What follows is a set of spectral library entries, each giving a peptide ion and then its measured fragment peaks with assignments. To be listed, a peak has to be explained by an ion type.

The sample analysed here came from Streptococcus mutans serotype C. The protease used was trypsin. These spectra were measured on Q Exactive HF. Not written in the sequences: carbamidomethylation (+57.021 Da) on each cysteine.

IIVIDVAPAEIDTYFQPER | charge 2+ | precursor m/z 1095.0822
```text
169.096: 2 (internal-AP)
185.165: 3 (internal-IV-CO)
199.180: 16 (a2)
213.160: 8 (internal-IV)
227.175: 32 (b2)
229.119: 2 (internal-ID)
286.140: 8 (internal-DVA)
326.243: 21 (b3)
328.187: 22 (internal-VID)
384.188: 2 (y3-NH3)
401.214: 10 (y3)
427.254: 7 (internal-VIDV)
441.269: 15 (internal-IVID)
529.269: 2 (y4)
554.355: 8 (b5)
676.340: 4 (y5)
839.394: 2 (y6)
940.450: 24 (y7)
1055.479: 6 (y8)
1368.632: 6 (y11)
1465.693: 100 (y12)
1536.733: 32 (y13)
1635.804: 10 (y14)
1750.832: 13 (y15)
```
Conf.: secure, 99%

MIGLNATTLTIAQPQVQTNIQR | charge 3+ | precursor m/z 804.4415
```text
175.119: 5 (y1)
200.103: 4 (internal-AQ)
217.137: 16 (a2)
226.119: 20 (internal-QP)
245.132: 7 (b2)
302.152: 5 (b3)
303.176: 5 (y2)
325.189: 5 (internal-PQV)
533.783: 4 (y9-NH3²⁺)
542.300: 13 (y9²⁺)
597.318: 5 (y10-H2O²⁺)
631.351: 12 (y5)
759.412: 22 (y6)
858.477: 25 (y7)
986.533: 9 (y8)
998.530: 14 (b10-H2O)
1016.545: 5 (b10)
1066.565: 6 (y9-NH3)
1083.590: 100 (y9)
1211.648: 8 (y10)
1265.661: 4 (y11-NH3)
1282.693: 8 (y11)
```
Conf.: secure, 98%

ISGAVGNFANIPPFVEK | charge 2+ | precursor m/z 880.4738
```text
147.113: 2 (y1)
201.123: 3 (b2)
216.098: 10 (internal-SGA)
240.134: 10 (b3-H2O)
258.145: 10 (b3)
276.156: 3 (y2)
301.187: 6 (a4)
315.165: 11 (internal-SGAV)
319.138: 2 (internal-GNF)
329.182: 9 (b4)
342.181: 5 (internal-PPF)
375.223: 3 (y3)
441.250: 8 (internal-PPFV)
570.293: 7 (internal-PPFVE)
582.284: 2 (b7-NH3)
619.344: 9 (y5)
698.390: 7 (y6-H2O)
716.397: 100 (y6)
829.484: 5 (y7)
914.441: 2 (b10-NH3)
931.465: 3 (b10)
943.524: 5 (y8)
1014.563: 9 (y9)
1161.629: 5 (y10)
1275.669: 3 (y11)
1332.691: 9 (y12)
```
Conf.: secure, 99%